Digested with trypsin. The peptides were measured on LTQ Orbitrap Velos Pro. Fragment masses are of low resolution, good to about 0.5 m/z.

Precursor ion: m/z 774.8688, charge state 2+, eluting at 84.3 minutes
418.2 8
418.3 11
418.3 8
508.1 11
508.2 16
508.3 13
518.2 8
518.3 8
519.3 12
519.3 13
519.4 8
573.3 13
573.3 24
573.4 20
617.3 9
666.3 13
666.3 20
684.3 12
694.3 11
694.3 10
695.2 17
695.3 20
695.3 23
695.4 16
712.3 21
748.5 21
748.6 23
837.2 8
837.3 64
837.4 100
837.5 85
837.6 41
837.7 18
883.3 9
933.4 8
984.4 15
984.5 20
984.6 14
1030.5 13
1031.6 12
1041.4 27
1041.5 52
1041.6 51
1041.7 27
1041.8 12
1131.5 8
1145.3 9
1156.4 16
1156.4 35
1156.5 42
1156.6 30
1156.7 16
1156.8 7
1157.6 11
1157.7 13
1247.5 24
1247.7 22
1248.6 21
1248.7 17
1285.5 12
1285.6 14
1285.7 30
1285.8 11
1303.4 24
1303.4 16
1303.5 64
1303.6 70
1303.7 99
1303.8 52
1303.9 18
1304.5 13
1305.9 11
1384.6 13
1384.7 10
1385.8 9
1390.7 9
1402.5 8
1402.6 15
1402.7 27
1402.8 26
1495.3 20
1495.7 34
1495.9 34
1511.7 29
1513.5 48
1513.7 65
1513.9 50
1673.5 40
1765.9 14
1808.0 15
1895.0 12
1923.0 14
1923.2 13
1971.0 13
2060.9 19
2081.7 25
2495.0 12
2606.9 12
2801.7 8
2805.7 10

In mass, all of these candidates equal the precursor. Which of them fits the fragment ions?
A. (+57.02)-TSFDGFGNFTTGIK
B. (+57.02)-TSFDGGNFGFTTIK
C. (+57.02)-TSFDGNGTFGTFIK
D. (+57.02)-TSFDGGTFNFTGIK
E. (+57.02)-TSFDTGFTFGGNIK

(+57.02)-TSFDGFGNFTTGIK, option A. For the b and y ions, the match counts are 16 for A, 10 for B, 13 for C, 11 for D and 9 for E.

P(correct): 85%
Peaks accounted for: y4 418.3, b4 508.2, y5 519.3, y6 666.3, a6 684.3, b6-H2O 694.3, b6 712.3, y8 837.4, b8 883.3, y9 984.5, b9 1030.5, y10 1041.5, b10 1131.5, y11 1156.5, y12-H2O 1285.6, y12 1303.7, b13-H2O 1384.6, y13 1390.7, b13 1402.7